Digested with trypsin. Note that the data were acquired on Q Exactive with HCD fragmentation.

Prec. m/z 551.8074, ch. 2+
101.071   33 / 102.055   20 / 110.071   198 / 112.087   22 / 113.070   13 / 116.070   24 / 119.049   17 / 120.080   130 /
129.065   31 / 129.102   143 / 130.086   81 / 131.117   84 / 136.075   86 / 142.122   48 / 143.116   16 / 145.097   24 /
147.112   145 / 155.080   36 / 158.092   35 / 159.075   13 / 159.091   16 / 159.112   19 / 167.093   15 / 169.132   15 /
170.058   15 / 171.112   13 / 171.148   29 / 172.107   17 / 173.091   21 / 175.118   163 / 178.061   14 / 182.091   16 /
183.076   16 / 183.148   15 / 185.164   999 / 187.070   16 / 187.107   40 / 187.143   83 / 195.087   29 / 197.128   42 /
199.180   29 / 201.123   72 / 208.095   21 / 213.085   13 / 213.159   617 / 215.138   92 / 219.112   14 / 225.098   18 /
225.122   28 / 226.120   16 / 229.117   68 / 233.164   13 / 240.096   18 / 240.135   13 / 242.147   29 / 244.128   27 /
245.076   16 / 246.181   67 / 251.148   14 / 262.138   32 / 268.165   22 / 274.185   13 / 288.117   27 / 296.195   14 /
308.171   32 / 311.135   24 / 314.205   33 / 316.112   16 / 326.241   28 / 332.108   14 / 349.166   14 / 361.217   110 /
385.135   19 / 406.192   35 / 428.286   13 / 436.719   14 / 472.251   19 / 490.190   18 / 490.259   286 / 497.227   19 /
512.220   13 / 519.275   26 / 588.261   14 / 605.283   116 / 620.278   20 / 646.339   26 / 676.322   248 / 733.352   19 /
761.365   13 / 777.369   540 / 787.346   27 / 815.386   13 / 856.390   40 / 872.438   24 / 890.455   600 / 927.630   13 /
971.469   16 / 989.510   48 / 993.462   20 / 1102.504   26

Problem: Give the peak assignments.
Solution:
y1	175.118
y2	274.185
y3	361.217
y4	490.259
y5	605.283
y6	676.322
y7	777.369
y8	890.455
y9	989.510
b2	213.159
b3	326.241
y1-NH3	158.092
y4-H2O	472.251
y5-NH3	588.261
y8-H2O	872.438
y8-H2O 2+	436.719
a2	185.164
internal-TA-CO	145.097
internal-TA-H2O	155.080
internal-AD-CO	159.075
internal-SV-CO	159.112
internal-TA	173.091
internal-AD	187.070
internal-SV	187.107
internal-IT-CO	187.143
internal-IT-H2O	197.128
internal-IT	215.138
internal-DE	245.076
internal-TAD	288.117
internal-VIT-H2O	296.195
internal-VIT	314.205
internal-ADE	316.112
internal-DES	332.108
immonium E	102.055
immonium R-NH3	112.087

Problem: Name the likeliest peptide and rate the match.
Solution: IVITADESVR (confidence 99%)

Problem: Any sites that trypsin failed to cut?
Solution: No missed cleavages.